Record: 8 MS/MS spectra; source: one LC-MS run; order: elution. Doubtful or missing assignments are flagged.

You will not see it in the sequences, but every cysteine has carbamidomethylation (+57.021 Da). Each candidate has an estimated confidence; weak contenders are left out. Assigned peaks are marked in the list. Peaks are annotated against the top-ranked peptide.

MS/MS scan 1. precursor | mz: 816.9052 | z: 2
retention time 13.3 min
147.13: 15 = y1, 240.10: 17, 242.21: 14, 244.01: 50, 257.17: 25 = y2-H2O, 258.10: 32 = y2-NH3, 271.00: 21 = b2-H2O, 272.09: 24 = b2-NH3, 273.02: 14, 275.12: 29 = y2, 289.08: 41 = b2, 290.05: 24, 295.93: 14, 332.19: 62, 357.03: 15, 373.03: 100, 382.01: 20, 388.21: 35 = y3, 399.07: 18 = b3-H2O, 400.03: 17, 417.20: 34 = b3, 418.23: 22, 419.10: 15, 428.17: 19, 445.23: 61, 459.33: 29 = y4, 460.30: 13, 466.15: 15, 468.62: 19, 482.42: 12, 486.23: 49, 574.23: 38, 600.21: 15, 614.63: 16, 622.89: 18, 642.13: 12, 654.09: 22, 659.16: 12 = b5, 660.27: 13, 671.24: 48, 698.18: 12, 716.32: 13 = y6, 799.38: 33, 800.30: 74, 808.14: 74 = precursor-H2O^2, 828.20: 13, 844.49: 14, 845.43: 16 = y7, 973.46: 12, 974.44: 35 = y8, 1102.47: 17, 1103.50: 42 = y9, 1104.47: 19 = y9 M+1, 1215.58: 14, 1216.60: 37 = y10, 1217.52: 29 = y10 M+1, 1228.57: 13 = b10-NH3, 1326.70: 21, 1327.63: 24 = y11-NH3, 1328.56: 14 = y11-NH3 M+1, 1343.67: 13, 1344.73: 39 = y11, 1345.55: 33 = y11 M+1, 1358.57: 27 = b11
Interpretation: CKQLEEEQQ(+0.98)ALQK (45%); alternatively CKQLEEEQ(+0.98)QALQK (35%)
Localization is not certain.

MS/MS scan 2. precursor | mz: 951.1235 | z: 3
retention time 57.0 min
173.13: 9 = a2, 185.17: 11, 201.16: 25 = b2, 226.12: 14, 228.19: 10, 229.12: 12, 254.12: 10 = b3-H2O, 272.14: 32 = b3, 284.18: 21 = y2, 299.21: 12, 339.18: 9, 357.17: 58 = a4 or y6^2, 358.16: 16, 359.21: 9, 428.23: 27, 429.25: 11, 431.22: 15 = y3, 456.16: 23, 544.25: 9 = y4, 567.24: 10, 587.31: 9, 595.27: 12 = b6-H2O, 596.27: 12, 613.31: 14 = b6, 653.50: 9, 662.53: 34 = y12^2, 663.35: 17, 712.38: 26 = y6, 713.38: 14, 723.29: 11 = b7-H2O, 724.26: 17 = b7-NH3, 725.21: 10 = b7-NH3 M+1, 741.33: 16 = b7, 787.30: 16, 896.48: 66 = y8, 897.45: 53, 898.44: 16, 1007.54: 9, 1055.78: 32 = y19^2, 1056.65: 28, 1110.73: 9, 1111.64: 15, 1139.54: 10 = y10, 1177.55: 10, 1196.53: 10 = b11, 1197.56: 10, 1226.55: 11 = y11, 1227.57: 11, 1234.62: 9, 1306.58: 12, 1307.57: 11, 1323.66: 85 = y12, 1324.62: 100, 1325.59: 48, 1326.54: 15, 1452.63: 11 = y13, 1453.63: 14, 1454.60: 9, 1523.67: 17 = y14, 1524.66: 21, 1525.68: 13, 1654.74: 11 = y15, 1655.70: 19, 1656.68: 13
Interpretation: EAALNNQPMQVMAEPSNEPSPALFHK via the M+1 peak (85%)

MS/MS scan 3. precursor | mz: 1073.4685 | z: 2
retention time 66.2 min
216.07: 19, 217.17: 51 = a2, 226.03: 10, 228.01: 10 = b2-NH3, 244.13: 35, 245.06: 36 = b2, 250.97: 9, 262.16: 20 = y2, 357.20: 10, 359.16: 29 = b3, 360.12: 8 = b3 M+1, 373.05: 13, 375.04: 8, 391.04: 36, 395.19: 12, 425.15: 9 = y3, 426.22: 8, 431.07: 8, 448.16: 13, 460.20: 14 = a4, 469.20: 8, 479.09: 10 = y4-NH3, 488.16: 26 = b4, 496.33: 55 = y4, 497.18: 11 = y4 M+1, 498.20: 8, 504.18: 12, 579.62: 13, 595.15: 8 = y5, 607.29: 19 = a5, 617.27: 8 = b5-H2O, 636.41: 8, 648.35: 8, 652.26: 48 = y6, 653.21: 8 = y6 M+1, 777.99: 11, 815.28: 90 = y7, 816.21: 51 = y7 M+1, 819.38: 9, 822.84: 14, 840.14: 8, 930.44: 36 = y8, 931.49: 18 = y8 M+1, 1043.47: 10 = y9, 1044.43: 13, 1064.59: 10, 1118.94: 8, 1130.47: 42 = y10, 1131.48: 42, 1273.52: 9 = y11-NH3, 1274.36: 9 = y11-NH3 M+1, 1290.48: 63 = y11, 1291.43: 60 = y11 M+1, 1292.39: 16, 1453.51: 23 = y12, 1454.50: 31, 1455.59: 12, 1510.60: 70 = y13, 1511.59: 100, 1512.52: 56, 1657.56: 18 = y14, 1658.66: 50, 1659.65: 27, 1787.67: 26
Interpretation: MINEFGYCSLDYGVAYSR via the M+1 peak (20%); alternatively MIN(+0.98)EFGYCSLDYGVAYSR (15%)

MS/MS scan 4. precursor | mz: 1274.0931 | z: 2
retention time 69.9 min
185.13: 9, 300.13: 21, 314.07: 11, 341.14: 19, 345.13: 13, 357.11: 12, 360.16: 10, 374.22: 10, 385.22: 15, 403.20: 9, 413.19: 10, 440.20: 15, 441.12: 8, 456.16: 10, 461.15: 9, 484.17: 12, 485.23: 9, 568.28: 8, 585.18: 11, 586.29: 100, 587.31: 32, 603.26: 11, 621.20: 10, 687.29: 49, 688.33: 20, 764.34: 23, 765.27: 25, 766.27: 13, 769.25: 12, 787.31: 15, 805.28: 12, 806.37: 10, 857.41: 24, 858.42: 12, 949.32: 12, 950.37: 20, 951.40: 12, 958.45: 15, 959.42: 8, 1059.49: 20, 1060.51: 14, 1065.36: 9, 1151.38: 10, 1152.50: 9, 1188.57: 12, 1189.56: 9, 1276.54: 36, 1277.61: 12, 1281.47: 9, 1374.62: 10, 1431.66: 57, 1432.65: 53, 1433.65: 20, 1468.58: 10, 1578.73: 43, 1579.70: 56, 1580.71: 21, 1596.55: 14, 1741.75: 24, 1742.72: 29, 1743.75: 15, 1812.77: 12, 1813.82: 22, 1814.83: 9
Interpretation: unassigned

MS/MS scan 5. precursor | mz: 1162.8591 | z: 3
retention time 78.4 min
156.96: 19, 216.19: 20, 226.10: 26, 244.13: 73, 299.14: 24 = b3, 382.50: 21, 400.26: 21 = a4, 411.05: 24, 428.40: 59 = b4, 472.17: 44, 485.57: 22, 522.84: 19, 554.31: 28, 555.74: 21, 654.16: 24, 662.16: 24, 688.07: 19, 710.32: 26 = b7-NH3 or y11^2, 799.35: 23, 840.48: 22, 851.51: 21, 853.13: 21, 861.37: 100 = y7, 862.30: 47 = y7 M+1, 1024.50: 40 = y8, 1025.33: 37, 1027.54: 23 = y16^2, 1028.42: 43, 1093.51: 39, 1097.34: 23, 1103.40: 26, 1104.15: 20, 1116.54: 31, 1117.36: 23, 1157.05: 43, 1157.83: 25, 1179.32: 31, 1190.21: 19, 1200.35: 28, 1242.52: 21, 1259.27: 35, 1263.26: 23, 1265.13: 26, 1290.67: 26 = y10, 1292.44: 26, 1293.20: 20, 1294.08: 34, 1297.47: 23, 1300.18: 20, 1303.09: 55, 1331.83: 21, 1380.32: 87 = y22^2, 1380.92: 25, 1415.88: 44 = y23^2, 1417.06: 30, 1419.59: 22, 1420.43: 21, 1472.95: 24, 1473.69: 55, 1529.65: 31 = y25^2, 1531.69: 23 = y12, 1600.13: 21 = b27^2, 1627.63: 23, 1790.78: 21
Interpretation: ALNEIDAGVCEEMTYEEIQEHYPEEFALR via the M+1 peak (60%); alternatively ALNEIDAGVCEEMTYEEIQ(+0.98)EHYPEEFALR (30%)
The extra dalton could be deamidation or an isotope peak.

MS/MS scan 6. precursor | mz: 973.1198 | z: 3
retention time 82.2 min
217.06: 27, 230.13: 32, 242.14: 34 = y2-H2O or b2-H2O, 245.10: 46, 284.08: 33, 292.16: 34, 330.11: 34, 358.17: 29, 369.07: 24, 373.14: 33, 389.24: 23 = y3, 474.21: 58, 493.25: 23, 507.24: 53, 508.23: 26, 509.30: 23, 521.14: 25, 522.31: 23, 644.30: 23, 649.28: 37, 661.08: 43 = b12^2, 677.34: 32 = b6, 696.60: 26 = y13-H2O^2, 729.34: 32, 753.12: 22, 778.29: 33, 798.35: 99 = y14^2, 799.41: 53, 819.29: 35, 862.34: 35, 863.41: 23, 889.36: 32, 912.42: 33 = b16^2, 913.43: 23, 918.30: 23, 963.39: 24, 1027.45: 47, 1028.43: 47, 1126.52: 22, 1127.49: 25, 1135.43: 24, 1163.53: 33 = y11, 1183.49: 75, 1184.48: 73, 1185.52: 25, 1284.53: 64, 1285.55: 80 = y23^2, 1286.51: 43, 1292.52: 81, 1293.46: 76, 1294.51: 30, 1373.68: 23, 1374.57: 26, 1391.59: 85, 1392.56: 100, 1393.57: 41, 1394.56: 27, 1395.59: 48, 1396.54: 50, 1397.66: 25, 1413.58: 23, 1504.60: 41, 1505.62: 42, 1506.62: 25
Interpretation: VCSGSWDSTVKLWDMAADGQQFGEIK via the M+2 peak (65%)

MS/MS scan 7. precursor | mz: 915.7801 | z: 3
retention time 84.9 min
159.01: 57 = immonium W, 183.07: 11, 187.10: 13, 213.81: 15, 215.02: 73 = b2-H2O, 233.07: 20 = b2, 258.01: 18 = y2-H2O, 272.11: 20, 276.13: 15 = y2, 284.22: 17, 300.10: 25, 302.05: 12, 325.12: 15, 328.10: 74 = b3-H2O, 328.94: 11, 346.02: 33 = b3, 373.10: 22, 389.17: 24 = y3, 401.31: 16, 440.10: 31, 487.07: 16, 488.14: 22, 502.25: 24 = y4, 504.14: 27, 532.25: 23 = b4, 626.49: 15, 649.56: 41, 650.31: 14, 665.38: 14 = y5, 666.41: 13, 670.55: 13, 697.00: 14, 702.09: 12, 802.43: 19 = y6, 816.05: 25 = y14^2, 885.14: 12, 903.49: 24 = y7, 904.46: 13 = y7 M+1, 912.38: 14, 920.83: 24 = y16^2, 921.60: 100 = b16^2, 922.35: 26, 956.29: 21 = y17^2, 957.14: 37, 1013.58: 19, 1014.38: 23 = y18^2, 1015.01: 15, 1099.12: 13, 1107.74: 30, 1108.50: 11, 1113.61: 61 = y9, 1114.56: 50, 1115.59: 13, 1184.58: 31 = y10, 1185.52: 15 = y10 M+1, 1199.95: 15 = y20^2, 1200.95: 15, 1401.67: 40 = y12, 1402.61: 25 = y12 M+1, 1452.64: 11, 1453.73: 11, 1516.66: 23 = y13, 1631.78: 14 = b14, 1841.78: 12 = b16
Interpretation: MTLWWDAPLNDGCAPITHYIIEK via the M+1 peak (50%); alternatively MTLWWDAPLN(+0.98)DGCAPITHYIIEK (35%)
The extra dalton could be deamidation or an isotope peak.

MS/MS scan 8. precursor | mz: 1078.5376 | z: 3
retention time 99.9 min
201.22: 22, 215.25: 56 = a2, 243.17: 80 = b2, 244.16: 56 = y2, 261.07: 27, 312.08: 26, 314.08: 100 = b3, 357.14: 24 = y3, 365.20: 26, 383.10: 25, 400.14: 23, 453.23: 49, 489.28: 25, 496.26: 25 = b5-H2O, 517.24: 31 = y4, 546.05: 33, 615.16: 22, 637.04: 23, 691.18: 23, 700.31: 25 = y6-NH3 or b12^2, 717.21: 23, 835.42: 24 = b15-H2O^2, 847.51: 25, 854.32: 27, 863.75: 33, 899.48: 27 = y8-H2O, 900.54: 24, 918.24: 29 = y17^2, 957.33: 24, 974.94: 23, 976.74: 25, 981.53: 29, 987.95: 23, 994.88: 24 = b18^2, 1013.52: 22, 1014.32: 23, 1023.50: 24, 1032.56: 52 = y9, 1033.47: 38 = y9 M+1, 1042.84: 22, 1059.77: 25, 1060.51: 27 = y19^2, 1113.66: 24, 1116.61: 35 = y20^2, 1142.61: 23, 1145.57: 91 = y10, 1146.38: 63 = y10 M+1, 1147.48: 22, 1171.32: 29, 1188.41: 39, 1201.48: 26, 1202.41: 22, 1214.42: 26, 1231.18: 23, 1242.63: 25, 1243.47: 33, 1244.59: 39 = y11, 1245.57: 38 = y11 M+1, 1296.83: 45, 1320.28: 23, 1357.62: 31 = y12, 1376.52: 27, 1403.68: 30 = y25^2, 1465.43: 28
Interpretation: IEALSQMDILFHSSDGMLVLDAETVCLPK via the M+1 peak (99%)

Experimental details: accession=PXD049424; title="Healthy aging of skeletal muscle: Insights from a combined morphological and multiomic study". Sample: Homo sapiens. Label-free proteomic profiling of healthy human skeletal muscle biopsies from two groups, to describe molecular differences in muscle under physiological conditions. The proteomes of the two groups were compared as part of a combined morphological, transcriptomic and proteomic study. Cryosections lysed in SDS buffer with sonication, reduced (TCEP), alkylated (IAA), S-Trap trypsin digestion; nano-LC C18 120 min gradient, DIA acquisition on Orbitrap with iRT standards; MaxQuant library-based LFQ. Conditions of this sample: material: skeletal muscle biopsy; clinical group: healthy (no neuromuscular disorder); extract: whole tissue protein lysate, tryptic digest. The protease here was trypsin. The instrument in this experiment was Orbitrap Fusion Lumos; ions were fragmented by HCD. Fragment tolerance: 0.5 m/z.